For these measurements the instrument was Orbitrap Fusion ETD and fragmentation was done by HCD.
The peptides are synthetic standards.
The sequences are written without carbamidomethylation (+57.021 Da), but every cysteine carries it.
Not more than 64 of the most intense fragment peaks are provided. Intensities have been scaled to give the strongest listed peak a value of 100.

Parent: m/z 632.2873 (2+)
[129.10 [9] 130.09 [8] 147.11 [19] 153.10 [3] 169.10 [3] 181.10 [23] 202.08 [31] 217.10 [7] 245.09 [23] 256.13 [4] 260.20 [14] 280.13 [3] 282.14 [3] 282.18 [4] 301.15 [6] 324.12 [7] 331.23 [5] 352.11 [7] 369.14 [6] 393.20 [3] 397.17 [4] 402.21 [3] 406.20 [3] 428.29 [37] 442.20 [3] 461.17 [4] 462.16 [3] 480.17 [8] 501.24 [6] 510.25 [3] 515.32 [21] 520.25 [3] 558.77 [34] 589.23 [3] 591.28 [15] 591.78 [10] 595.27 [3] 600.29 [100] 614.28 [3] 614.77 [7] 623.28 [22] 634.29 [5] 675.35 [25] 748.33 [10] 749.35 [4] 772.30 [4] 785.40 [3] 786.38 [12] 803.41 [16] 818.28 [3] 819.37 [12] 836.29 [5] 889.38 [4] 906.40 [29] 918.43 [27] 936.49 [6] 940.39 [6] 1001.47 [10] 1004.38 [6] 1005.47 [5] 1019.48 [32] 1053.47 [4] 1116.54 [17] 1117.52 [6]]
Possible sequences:
1. M[Oxidation]PTDQCSPALK (99%)
Mods: oxidation on M1; Elemental formula: C51H86N14O19S2; Mass error: -2.7 ppm; Bonds covered: 10 of 10; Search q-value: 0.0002; Order not shown by the fragments: none
Peak annotations:
[129.10 [9][y1-H2O+] 130.09 [8][y1-NH3+] 147.11 [19][y1+] 153.10 [3][unassigned] 169.10 [3][PA internal] 181.10 [23][b2-CH4SO+] 202.08 [31][unassigned] 217.10 [7][a2+] 245.09 [23][b2+] 256.13 [4][SPA internal] 260.20 [14][y2+] 280.13 [3][unassigned] 282.14 [3][b3-CH4SO+] 282.18 [4][PAL internal] 301.15 [6][unassigned] 324.12 [7][unassigned] 331.23 [5][y3+] 352.11 [7][unassigned] 369.14 [6][unassigned] 393.20 [3][y7-H2O++] 397.17 [4][b4-CH4SO+] 402.21 [3][y7++] 406.20 [3][unassigned] 428.29 [37][y4+] 442.20 [3][PTDQ internal] 461.17 [4][b4+] 462.16 [3][unassigned] 480.17 [8][unassigned] 501.24 [6][y9-H2O++] 510.25 [3][y9++] 515.32 [21][y5+] 520.25 [3][unassigned] 558.77 [34][y10++] 589.23 [3][b5+] 591.28 [15][unassigned] 591.78 [10][unassigned] 595.27 [3][unassigned] 600.29 [100][prec-CH4SO++] 614.28 [3][unassigned] 614.77 [7][unassigned] 623.28 [22][prec-H2O++] 634.29 [5][unassigned] 675.35 [25][y6+] 748.33 [10][unassigned] 749.35 [4][unassigned] 772.30 [4][b7-CH4SO+] 785.40 [3][y7-H2O+] 786.38 [12][y7-NH3+] 803.41 [16][y7+] 818.28 [3][b7-H2O+] 819.37 [12][unassigned] 836.29 [5][b7+] 889.38 [4][unassigned] 906.40 [29][unassigned] 918.43 [27][y8+] 936.49 [6][unassigned] 940.39 [6][b9-CH4SO+] 1001.47 [10][y9-H2O+] 1004.38 [6][b9+] 1005.47 [5][unassigned] 1019.48 [32][y9+] 1053.47 [4][b10-CH4SO+] 1116.54 [17][y10+] 1117.52 [6][y10+ iso1]]